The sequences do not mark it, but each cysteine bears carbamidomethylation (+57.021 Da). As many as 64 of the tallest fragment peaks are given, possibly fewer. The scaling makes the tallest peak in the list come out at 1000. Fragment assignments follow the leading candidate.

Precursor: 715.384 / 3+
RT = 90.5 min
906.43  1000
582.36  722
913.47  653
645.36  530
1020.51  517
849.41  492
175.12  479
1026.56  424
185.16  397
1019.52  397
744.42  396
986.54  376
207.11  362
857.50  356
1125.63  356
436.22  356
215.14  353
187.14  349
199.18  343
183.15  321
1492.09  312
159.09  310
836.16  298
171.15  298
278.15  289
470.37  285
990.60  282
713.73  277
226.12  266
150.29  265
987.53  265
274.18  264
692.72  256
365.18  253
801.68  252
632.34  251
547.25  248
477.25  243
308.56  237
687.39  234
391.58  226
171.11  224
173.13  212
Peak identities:
mz,ion
278.15,y2
365.18,y3
436.22,y4
849.41,y8
906.43,y9
1019.52,y10
913.47,b9
1026.56,b10
1125.63,b11
547.25,y5-NH3
Peptide matches:
1. KPLGMAEVSLVIGGLDQASMK - fairly high, 90%
Modifications: none
Formula: C93H162N24O29S2
Theoretical neutral mass: 2143.1381 Da
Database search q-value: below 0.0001
Protein: Chromosome partition protein Smc (smc, A0A0K2G869)
Precursor neutral mass: 2143.130 Da
Stretches of unproven order: K1-S9, G14-Q17, M20-K21

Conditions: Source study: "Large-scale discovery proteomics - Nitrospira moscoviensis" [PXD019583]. Sample: Nitrospira moscoviensis. Experimental condition: run type: fraction series; strain: M-1; genome: NZ_CP011801.1; material: cells; medium: NOB mineral salts medium with nitrite; setting: membrane bioreactor, steady state; extract: soluble protein fraction, high pH reversed-phase fractionated; fraction: high pH fraction 8. Protease used: trypsin. What were the spectra measured on? Q Exactive.